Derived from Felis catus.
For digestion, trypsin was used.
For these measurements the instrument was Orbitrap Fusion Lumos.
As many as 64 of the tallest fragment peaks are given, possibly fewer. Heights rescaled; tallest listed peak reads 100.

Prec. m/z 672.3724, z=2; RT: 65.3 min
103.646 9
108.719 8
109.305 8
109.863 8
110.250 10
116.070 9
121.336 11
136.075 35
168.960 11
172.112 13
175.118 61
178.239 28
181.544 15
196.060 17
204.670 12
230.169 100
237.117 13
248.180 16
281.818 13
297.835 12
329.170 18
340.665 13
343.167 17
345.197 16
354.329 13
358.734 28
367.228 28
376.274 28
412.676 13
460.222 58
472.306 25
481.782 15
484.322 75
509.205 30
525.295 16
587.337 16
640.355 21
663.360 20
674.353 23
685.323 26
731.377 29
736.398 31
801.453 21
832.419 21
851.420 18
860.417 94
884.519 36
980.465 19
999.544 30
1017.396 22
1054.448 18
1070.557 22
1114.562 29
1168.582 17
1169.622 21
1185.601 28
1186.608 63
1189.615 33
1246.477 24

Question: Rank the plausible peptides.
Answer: [TMT6plex]-DDITGEPLVR (99%)

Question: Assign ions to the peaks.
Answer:
- whole tag, 230.17
- b6, 860.42
- y4, 484.32
- y1, 175.12
- b2, 460.22
- y8, 884.52
- y9, 999.54
- b5, 731.38
- b4, 674.35
- b8, 1070.56
- a6, 832.42
- b9, 1169.62
- precursor-H2O²⁺, 663.36
- b1, 345.20

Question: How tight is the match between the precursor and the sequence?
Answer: Against the calculated m/z of 672.3720, the error is +0.5 ppm.

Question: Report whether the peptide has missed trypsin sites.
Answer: Missed sites: 0.